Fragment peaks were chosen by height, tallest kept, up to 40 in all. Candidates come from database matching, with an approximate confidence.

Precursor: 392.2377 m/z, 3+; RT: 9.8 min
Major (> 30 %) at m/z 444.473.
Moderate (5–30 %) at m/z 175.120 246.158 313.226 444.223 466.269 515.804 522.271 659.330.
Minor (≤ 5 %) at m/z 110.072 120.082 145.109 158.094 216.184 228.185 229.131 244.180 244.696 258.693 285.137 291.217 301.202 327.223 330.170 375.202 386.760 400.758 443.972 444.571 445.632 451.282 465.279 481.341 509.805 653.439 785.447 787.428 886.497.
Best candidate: (itraq4)-VK(itraq4)HFEAR (confidence 99%)
Modifications: an iTRAQ 4-plex tag on the N-terminus and an iTRAQ 4-plex tag on K2 | Formula: C48[13C]6H87N15[15N]2O12 | Matched intensity: 33% | Backbone bonds with an ion: 6 of 6 | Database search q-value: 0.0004 | Protein: Delta(24)-sterol reductase (DHCR24, Q15392) | Taxon: Homo sapiens
Fragment matches: {"110.072": "immonium H", "120.082": "immonium F", "145.109": "cleaved tag", "158.094": "y1-NH3", "175.120": "y1", "216.184": "a1", "229.131": "y2-NH3", "244.180": "b1", "246.158": "y2", "258.693": "b2 2+", "327.223": "b3 2+", "330.170": "y5 2+", "375.202": "y3", "400.758": "b4 2+", "465.279": "b5 2+", "466.269": "y6 2+", "522.271": "y4", "653.439": "b3", "659.330": "y5"}

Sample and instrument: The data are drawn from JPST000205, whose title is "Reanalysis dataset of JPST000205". In terms of species, the sample is from Homo sapiens. Sample details: strain: HCT116; material: cells; health: colorectal cancer; itraq mix: metastatic clone (116, 117) vs non-metastatic parent clone (114, 115). The proteins were cleaved with trypsin. Data were collected on LTQ Orbitrap Velos.